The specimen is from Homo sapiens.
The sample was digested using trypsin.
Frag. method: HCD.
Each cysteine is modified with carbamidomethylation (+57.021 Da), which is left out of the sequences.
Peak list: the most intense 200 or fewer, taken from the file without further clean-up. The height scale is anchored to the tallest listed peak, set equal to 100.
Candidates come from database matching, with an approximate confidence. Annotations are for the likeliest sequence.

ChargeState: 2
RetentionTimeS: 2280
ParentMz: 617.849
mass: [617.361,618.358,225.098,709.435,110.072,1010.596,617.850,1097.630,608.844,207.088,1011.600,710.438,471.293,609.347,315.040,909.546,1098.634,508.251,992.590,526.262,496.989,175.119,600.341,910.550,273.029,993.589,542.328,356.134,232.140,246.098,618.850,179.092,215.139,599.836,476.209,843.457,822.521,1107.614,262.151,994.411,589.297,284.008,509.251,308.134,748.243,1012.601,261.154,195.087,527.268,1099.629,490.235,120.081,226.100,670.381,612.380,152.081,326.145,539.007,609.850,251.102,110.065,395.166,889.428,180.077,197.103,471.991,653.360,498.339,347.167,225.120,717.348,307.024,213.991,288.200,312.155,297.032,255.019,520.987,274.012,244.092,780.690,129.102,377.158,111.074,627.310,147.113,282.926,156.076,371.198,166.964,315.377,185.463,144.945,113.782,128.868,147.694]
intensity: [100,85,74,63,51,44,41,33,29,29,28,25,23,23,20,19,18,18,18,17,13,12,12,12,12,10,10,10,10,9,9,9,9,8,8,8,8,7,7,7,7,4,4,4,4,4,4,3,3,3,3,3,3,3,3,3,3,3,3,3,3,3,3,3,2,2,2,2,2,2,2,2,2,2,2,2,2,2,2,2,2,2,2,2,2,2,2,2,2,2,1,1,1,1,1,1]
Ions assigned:
175.119  y1
288.200  y2
498.339  y4
612.380  y5
709.435  y6
822.521  y7
909.546  y8
1010.596  y9
1097.630  y10
225.098  b2
326.145  b3
526.262  b5
312.155  b6^2+
992.590  y9-H2O
207.088  b2-H2O
308.134  b3-H2O
395.166  b4-H2O
508.251  b5-H2O
197.103  a2
608.844  precursor-H2O^2+
617.850  precursor^2+
110.072  immonium H
111.074  immonium H M+1
226.100  b2 M+1
509.251  b5-H2O M+1
527.268  b5 M+1
609.347  precursor-H2O^2+ M+1
609.850  precursor-H2O^2+ M+2
710.438  y6 M+1
910.550  y8 M+1
993.589  y9-H2O M+1
1011.600  y9 M+1
1012.601  y9 M+2
1098.634  y10 M+1
1099.629  y10 M+2
What it could be:
1. HSTSLPNPLLR - confident
PTMs: none
Elemental formula: C54H91N17O16
Theoretical neutral mass: 1233.6830 Da
Matched intensity: 57%
Protein: Calcineurin-binding protein cabin-1 (CABIN1, Q9Y6J0)
Order not shown by the fragments: P8-L9